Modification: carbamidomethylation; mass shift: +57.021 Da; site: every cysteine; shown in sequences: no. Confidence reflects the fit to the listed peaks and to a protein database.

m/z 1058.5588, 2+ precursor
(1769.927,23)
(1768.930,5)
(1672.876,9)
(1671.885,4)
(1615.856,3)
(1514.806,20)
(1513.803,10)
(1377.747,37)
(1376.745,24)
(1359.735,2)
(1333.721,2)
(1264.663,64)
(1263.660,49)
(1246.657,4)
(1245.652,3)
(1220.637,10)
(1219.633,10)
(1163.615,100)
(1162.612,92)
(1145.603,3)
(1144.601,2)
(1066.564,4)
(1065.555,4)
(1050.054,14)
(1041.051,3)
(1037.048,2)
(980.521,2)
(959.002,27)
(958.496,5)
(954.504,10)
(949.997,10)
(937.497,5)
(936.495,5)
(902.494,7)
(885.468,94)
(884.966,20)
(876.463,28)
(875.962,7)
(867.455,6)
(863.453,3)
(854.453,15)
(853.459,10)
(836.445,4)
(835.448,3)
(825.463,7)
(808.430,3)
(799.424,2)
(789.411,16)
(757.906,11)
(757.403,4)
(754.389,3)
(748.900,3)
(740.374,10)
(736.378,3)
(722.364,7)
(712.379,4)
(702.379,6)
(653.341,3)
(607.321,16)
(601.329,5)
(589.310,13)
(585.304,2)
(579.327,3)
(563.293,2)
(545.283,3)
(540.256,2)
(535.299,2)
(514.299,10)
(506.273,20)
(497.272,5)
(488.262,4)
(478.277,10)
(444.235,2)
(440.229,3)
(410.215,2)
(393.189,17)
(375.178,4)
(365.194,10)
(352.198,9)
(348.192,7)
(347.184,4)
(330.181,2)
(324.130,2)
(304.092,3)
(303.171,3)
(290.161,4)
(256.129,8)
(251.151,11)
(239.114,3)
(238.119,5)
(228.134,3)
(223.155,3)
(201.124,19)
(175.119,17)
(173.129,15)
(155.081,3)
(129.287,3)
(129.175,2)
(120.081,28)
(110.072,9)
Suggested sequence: SLFPGTHLTPYLSTSPLER
Assignment confidence: 0.99
Competing matches: -
PTMs: none; Chemical formula: C97H150N24O29; Calculated monoisotopic mass: 2115.1001 Da; Precursor error: +1.4 ppm; Share of listed intensity explained: 74%; Bonds covered: 14 of 18; Species: Homo sapiens; Neutral mass: 2115.103 Da; Peptide ends: one end was not made by the enzyme; Residues the ladder does not order: S1-L2, G5-T6, P16-E18
Peak annotations:
m/z 110.072: H immonium
m/z 120.081: F immonium
m/z 155.081: int(PG)
m/z 173.129: a(2)
m/z 175.119: y(1)
m/z 201.124: b(2)
m/z 223.155: int(HL-CO)
m/z 238.119: int(PGT-H2O)
m/z 239.114: int(TH)
m/z 251.151: int(HL)
m/z 256.129: int(PGT)
m/z 330.181: b(3)-H2O
m/z 348.192: b(3)
m/z 352.198: int(THL)
m/z 393.189: int(PGTH)
m/z 497.272: y(4)-NH3
m/z 506.273: int(PGTHL)
m/z 514.299: y(4)
m/z 585.304: b(6)-H2O
m/z 601.329: y(5)
m/z 607.321: int(PGTHLT)
m/z 702.379: y(6)
m/z 712.379: a(7)
m/z 722.364: b(7)-H2O
m/z 740.374: b(7)
m/z 757.403: y(13)++
m/z 789.411: y(7)
m/z 825.463: a(8)
m/z 835.448: b(8)-H2O
m/z 836.445: y(15)++
m/z 853.459: b(8)
m/z 875.962: y(16)-H2O++
m/z 884.966: y(16)++
m/z 885.468: y(8)-NH3
m/z 902.494: y(8)
m/z 936.495: b(9)-H2O
m/z 937.497: b(9)-H2O iso1
m/z 954.504: b(9)
m/z 958.496: y(17)++
m/z 1050.054: precursor-NH3++
m/z 1065.555: y(9)
m/z 1066.564: y(9) iso1
m/z 1144.601: y(10)-H2O
m/z 1162.612: y(10)
m/z 1163.615: y(10) iso1
m/z 1245.652: y(11)-H2O
m/z 1246.657: y(11)-H2O iso1
m/z 1263.660: y(11)
m/z 1264.663: y(11) iso1
m/z 1376.745: y(12)
m/z 1377.747: y(12) iso1
m/z 1513.803: y(13)
m/z 1671.885: y(15)
m/z 1768.930: y(16)

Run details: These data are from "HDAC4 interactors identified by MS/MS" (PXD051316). Species of origin: Homo sapiens. Conditions of this sample: strain: SK-LMS-1; material: cell lysate; genotype: HDAC4-GFP expression; treatment: HDAC4-GFP pull-down (GFP-Trap beads); extract: immunoprecipitate, in-gel trypsin digest; method: nano LC-MS/MS, Top20 data-dependent acquisition. The protease used was trypsin. Fragmentation was carried out by HCD.